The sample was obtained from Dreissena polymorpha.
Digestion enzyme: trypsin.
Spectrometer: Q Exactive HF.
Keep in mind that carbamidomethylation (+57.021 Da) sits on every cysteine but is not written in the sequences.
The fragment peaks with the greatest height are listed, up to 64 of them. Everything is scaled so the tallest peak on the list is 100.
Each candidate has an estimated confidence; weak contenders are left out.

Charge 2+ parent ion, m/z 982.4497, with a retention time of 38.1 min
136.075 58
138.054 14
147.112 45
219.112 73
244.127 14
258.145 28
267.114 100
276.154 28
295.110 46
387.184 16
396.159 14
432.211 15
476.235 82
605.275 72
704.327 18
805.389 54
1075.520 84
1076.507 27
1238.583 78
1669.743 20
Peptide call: YMTSDKYGNVTVEAEEK
Estimated confidence: secure, 99%
Precursor mass error: -1.6 ppm; Share of listed intensity explained: 81%; Bond coverage: 9 of 16; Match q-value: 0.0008; Protein: Fascin (DPMN_023724, A0A9D4LMM8); Location: 70-86; Taxon: Dreissena polymorpha; Measured neutral mass: 1962.885 Da; Order not shown by the fragments: Y1-M2, S4-K6, G8-V10, T11-V12, A14-E15
Fragment annotation: 267.114 a_2, 1075.520 y_10, 476.235 y_4, 1238.583 y_11, 605.275 y_5, 136.075 immonium Y, 805.389 y_7, 295.110 b_2, 147.112 y_1, 276.154 y_2, 258.145 y_2-H2O, 387.184 y_3-H2O, 244.127 internal DK, 396.159 b_3